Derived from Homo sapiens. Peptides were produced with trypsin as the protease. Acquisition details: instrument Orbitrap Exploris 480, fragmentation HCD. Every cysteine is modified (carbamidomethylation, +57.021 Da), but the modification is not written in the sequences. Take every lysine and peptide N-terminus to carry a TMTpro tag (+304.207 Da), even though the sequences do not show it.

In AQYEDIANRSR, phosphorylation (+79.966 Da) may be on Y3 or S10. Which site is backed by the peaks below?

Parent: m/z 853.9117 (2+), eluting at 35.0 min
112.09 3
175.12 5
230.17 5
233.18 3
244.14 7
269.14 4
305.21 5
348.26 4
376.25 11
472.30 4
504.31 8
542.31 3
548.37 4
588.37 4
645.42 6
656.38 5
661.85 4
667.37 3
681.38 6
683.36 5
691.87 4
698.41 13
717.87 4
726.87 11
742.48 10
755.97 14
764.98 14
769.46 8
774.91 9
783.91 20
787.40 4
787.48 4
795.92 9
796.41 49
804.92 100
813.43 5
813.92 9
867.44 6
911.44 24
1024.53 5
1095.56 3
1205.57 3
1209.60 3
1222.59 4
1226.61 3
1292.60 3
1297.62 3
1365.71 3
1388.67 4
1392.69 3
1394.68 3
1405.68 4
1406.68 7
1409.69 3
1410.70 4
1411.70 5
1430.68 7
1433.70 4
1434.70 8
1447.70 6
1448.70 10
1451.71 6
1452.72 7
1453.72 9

S10 fits b9²⁺ at 683.36, b4 at 796.41 and b5 at 911.44; the alternative, Y3, fails to. Result: site S10, AQYEDIANRS(+79.97)R.

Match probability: 99%
Fragment annotation: {"112.09": "R-NH3 immonium", "175.12": "y1", "244.14": "y2-H3PO4", "305.21": "cleaved tag", "348.26": "a1", "376.25": "b1", "504.31": "b2", "667.37": "b3", "683.36": "b9²⁺", "698.41": "y6-H3PO4", "717.87": "b10-H3PO4²⁺", "796.41": "b4", "804.92": "parent-H3PO4²⁺", "813.43": "y7-H3PO4", "911.44": "b5", "1024.53": "b6", "1095.56": "b7", "1209.60": "b8", "1365.71": "b9"}